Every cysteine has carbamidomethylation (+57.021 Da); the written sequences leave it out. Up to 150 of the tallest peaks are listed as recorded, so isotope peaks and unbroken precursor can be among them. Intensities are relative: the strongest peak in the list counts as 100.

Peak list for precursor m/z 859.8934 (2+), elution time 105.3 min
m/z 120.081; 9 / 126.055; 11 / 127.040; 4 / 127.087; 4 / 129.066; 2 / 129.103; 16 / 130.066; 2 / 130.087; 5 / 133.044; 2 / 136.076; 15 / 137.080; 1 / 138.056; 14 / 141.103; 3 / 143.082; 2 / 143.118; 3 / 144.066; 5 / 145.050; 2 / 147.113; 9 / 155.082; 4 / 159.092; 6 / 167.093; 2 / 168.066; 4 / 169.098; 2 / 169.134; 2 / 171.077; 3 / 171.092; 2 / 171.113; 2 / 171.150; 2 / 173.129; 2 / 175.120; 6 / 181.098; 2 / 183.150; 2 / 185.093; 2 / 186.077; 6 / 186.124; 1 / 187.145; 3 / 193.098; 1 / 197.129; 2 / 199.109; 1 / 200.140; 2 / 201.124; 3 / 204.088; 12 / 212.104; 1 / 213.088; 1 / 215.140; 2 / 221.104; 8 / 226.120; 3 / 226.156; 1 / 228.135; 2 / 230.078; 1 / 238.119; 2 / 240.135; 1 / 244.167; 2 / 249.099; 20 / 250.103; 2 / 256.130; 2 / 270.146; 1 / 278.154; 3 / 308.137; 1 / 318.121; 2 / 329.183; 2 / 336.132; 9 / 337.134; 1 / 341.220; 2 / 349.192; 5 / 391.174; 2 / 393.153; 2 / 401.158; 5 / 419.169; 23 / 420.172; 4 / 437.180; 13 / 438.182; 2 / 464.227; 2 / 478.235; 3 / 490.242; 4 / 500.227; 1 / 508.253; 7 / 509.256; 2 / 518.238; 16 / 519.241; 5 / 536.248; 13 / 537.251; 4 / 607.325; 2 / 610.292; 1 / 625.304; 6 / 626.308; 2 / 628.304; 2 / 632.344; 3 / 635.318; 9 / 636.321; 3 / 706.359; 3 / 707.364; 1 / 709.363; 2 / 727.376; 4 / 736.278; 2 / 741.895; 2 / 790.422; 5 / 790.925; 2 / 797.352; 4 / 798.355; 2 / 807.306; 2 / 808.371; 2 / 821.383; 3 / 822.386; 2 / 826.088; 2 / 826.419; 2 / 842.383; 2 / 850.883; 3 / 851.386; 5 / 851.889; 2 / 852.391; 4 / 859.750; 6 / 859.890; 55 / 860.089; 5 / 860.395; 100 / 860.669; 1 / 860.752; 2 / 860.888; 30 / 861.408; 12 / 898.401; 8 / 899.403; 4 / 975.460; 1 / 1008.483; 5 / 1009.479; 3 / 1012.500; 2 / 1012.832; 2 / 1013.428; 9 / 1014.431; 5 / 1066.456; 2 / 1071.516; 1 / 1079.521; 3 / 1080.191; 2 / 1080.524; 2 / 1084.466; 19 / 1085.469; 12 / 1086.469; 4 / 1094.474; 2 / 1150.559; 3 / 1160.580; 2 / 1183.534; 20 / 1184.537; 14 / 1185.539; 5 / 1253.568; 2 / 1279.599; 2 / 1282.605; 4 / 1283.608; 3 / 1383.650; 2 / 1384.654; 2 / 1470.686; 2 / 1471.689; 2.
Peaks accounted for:
- 860.395: prec^2 M+1
- 859.890: prec^2
- 419.169: b4-H2O
- 249.099: b2
- 1183.534: y11
- 1084.466: y10
- 518.238: b5-H2O
- 129.103: y1-H2O
- 1184.537: y11 M+1
- 437.180: b4
- 536.248: b5
- 1085.469: y10 M+1
- 635.318: b6
- 336.132: b3
- 120.081: imm F
- 147.113: y1
- 1013.428: y9
- 898.401: y8
- 221.104: a2
- 508.253: a5
- 625.304: y5
- 130.087: y1-NH3
- 1014.431: y9 M+1
- 519.241: b5-H2O M+1
- 851.386: prec-NH3^2
- 349.192: y3
- 1185.539: y11 M+2
- 420.172: b4-H2O M+1
- 899.403: y8 M+1
- 797.352: y7
- 1086.469: y10 M+2
- 537.251: b5 M+1
- 1282.605: y12
- 850.883: prec-H2O^2
- 706.359: b7
- 278.154: y2
- 636.321: b6 M+1
- 1283.608: y12 M+1
- 478.235: y4
- 821.383: b8
- 143.118: int VA-CO
- 201.124: int TV
- 438.182: b4 M+1
- 318.121: b3-H2O
- 1470.686: y14
- 1471.689: y14 M+1
- 173.129: int TV-CO
- 1094.474: b11
- 798.355: y7 M+1
- 250.103: b2 M+1
- 1383.650: y13
- 509.256: a5 M+1
- 851.889: prec-NH3^2 M+1
- 626.308: y5 M+1
- 1384.654: y13 M+1
- 607.325: a6
- 171.113: int VA
- 822.386: b8 M+1
- 1066.456: y10-H2O
- 337.134: b3 M+1
- 707.364: b7 M+1
- 308.137: a3
Interpretation: (pyro)-QHSTVVADTGDFEAMK
ID confidence: confident, 99%
Modified residues: cyclisation to pyroglutamate on the N-terminus; Theoretical neutral mass: 1717.7618 Da; Explained intensity: 63%; Cleavages seen: 13 of 15; Neutral mass: 1717.772 Da; Order not shown by the fragments: Q1-H2, G10-D11

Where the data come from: Sample from Bombyx mori. The peptides result from digestion with trypsin. MS2 spectra: HCD, acquired on Q Exactive HF.